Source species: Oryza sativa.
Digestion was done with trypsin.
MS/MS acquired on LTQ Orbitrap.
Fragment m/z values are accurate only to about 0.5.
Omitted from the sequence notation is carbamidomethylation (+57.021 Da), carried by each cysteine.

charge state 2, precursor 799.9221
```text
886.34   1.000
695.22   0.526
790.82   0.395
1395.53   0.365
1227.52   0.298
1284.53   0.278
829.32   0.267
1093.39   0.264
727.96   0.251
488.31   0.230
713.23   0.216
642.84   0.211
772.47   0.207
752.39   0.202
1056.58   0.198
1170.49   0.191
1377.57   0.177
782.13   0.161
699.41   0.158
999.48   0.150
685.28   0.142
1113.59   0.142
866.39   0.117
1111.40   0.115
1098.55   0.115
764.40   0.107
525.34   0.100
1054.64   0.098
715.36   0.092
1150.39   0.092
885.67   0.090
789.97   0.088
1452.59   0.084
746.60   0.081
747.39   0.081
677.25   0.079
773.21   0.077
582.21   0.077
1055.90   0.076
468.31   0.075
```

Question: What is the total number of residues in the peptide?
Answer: A total of 22 residues.

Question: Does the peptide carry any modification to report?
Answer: Negative.

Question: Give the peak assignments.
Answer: 488.31 is y6+, 715.36 is y9+ +GGL, 772.47 is y10+ +G, 829.32 is y11+ +G, 886.34 is y12+ +G, 999.48 is y13+ +L, 1056.58 is y14+ +G, 1113.59 is y15+ +G, 1170.49 is y16+ +G, 1227.52 is y17+ +G, 1284.53 is y18+ +G, 642.84 is y18++, 699.41 is y19++ +L, 727.96 is y20++ +G, 713.23 is b10+, 1111.40 is b16+, 1395.53 is b20+, 1452.59 is b21+ +G, 582.21 is b9-H2O+, 695.22 is b10-H2O+, 1093.39 is b16-H2O+, 1150.39 is b17-H2O+, 1377.57 is b20-H2O+, 685.28 is a10+, 790.82 is precursor-H2O++

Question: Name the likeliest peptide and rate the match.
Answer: SGGLGGGGGLGGGGGLGGGIGK (high)

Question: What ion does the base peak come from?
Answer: m/z 886.34, ion y12+, the last 12 residues (GGGGGLGGGIGK), charge 1+.

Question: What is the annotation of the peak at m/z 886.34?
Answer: m/z 886.34 is identified as y12+, representing the last 12 residues (GGGGGLGGGIGK), charge 1+.

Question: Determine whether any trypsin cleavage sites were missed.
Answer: Missed sites: 0.

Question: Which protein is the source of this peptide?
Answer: Glycin-rich protein (Os07g0440100, A0A0P0X5R8), residues 192 to 213.